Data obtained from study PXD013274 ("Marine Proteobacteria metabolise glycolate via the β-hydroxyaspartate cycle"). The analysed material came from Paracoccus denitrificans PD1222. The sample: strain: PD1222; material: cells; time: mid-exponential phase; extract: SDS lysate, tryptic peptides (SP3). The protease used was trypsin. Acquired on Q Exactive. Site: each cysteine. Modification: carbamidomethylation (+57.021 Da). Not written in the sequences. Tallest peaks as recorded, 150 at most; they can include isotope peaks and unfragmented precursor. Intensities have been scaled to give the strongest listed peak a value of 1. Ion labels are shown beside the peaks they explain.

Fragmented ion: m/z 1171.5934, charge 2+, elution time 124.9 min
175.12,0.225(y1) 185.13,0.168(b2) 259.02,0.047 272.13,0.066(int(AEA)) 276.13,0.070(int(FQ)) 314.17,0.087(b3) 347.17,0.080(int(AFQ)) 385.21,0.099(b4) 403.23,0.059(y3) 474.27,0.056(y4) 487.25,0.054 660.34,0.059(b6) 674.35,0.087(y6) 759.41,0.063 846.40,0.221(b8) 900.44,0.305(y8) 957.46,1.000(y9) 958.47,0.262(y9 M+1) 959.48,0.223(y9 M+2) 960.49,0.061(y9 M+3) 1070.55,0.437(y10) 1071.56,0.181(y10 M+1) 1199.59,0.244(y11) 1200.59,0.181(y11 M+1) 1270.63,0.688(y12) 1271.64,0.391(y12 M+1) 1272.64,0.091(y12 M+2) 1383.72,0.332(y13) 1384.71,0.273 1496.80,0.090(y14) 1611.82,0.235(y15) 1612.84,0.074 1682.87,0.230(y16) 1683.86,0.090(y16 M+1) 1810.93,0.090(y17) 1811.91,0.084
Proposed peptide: IAEAFQADLLAELGPEAEALDR
Assignment confidence: 99%
Mass error: -3.4 ppm
Neutral mass: 2341.172 Da
Stretches of unproven order: I1-A2, P15-E16, A17-E18, L20-D21